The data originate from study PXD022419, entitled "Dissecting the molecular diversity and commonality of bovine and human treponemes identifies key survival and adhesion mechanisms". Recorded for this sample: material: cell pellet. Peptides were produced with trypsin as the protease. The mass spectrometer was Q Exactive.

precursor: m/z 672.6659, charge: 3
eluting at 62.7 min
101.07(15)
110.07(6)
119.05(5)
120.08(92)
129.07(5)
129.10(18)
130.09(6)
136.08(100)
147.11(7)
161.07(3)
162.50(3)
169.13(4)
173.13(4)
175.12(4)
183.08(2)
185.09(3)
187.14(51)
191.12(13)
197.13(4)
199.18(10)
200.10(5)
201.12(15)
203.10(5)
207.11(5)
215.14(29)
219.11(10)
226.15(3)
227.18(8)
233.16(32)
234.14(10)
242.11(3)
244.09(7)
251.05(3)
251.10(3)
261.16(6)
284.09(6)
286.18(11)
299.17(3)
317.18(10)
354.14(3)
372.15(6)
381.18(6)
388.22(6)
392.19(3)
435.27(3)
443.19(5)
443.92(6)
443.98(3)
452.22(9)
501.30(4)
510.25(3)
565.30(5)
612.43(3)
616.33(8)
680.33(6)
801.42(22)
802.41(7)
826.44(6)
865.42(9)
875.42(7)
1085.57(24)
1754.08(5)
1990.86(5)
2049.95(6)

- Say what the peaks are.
  y1 +K 147.11
y2 +S 234.14
y3 +M(ox) 381.18
y4 +A 452.22
y5 +L 565.30
y6 +D 680.33
y8 +GQ 865.42
b2 +TL 215.14
b3 +A 286.18
b9 875.42
y1-H2O 129.10
y1-NH3 130.09
y3-CH4SO 317.18
y4-CH4SO 388.22
y5-CH4SO 501.30
y6-CH4SO 616.33
b2-H2O 197.13
a2 187.14
internal GA 129.07
internal AF-CO 191.12
internal AQ 200.10
internal AF 219.11
internal QD 244.09
internal LGQ 299.17
internal QGAD 372.15
imm(Q) 101.07
imm(F) 120.08
imm(Y) 136.08

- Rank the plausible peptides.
    TLAFAQGADYLGQDLAM(ox)SK	99%

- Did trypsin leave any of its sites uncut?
  No missed sites.

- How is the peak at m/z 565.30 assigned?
  At m/z 565.30 the ion is y5, which denotes the last 5 residues (LAMSK), charge 1+.

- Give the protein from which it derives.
  glycerophosphodiester phosphodiesterase (glpQ, A0AAE6IW36, Treponema phagedenis), residues 47 to 65.

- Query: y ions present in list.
  y1, y2, y3, y4, y5, y6 and y8.